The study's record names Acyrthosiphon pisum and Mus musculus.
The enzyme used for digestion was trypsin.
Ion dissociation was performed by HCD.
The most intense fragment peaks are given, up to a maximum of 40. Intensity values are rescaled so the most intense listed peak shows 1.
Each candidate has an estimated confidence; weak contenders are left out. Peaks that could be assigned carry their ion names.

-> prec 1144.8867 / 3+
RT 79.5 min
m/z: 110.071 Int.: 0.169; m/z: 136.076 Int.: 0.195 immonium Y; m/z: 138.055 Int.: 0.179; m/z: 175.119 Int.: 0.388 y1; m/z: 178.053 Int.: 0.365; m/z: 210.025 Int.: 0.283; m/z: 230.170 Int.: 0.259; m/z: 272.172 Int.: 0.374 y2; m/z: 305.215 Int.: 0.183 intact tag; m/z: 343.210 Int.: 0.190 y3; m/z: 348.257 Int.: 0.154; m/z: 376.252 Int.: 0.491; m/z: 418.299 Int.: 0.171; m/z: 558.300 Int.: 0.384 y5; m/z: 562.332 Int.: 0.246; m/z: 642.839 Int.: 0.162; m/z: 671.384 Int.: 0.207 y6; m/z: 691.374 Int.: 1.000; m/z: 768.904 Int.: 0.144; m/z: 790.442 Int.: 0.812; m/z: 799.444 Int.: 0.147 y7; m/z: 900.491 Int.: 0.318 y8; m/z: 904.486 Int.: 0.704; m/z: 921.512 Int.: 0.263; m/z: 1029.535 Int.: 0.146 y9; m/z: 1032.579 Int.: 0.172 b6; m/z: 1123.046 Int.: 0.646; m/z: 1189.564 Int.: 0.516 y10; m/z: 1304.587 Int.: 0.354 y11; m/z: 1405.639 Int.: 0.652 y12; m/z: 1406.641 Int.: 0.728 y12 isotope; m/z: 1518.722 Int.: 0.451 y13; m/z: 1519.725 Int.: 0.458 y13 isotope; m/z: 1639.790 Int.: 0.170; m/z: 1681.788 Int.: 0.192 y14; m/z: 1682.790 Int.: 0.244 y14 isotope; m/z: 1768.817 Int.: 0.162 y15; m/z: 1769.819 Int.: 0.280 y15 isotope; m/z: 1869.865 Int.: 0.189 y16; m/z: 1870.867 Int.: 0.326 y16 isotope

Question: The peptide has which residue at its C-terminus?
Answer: Arginine (R).

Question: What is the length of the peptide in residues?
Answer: Its length is 27 residues.

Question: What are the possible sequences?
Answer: AWEVNK[TMTpro]GTNC[Carbamidomethyl]VTSYLTDC[Carbamidomethyl]ETQLSQAPR (99%)

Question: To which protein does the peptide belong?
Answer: Fatty-acid amide hydrolase 1 (Faah, O08914, Mus musculus), residues 104 to 130.

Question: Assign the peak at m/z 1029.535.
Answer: Identity of m/z 1029.535: y9 - the last 9 residues (ETQLSQAPR), charge 1+.

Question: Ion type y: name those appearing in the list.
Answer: y1, y2, y3, y5, y6, y7, y8, y9, y10, y11, y12, y13, y14, y15 and y16.

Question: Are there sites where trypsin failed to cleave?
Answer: 1 (after K6).